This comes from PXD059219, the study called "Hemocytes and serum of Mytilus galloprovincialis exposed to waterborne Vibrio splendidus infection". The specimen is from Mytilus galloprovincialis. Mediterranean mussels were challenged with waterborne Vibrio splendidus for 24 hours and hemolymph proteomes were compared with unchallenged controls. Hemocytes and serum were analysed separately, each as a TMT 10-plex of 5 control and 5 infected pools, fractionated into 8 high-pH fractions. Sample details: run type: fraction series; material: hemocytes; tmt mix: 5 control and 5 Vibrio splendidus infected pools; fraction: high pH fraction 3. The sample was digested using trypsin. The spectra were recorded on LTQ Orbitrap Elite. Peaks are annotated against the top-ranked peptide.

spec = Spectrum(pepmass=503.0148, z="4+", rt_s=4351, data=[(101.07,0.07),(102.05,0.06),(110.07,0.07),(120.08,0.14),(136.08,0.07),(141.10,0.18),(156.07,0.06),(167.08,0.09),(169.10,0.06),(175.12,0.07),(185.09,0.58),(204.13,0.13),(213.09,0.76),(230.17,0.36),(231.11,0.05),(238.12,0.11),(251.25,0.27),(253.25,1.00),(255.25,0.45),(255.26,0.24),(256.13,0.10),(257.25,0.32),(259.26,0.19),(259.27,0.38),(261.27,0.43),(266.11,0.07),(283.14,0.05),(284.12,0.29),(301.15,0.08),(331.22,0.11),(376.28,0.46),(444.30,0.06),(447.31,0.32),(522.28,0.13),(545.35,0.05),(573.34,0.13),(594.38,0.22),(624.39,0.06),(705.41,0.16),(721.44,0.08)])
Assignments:
  102.05 E immonium
  110.07 H immonium
  120.08 F immonium
  136.08 Y immonium
  175.12 y1
  522.28 b4
Putative peptide: RHEVPPHVFAITDTAYR
Conf.: about even
Also possible: nothing close